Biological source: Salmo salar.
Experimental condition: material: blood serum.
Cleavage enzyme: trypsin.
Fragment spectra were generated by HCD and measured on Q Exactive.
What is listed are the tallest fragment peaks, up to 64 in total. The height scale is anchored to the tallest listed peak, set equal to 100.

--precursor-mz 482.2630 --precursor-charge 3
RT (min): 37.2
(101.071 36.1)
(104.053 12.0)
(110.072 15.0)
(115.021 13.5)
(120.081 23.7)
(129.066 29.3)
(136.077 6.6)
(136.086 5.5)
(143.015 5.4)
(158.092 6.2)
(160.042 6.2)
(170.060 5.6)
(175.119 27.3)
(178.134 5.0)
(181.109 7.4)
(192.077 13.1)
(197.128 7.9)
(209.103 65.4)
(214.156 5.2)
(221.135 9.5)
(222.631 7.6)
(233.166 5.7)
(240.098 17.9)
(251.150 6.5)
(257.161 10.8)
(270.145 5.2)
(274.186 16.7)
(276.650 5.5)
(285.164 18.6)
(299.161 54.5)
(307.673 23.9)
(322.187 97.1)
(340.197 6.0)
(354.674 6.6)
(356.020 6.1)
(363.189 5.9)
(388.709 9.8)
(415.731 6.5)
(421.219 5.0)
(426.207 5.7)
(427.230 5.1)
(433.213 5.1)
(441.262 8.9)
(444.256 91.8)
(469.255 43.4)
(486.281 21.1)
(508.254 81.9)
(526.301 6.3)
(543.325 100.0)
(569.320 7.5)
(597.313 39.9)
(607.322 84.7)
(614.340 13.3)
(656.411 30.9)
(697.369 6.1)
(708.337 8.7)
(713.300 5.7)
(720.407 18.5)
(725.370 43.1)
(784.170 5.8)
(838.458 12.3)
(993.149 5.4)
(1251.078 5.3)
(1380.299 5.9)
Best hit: AHLFQQLVSM(ox)VR (near certain)
PTMs: oxidation on M10
Calculated monoisotopic mass: 1443.7657 Da
Precursor error: +1.0 ppm
Intensity explained: 76%
Bonds covered: 10 of 11
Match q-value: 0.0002
Measured neutral mass: 1443.767 Da
Order not fixed by the main ion series: A1-H2
Marked peaks: y1 +R 175.119; y2 +V 274.186; y3 +M(ox) 421.219; y4 +S 508.254; y5 +V 607.322; y6 +L 720.407; b2 +AH 209.103; b3 +L 322.187; b4 +F 469.255; b5 +Q 597.313; b5++ 299.161; b6 +Q 725.370; b6++ 363.189; b7 +L 838.458; y1-NH3 158.092; y2-NH3 257.161; y4-CH4SO 444.256; y5-CH4SO 543.325; y6-CH4SO 656.411; y7-H2O++ 415.731; b6-NH3++ 354.674; a2 181.109; a4 441.262; a5 569.320; int HL 251.150; int VSM(ox)V 433.213; imm Q 101.071; imm M 104.053; imm H 110.072; imm F 120.081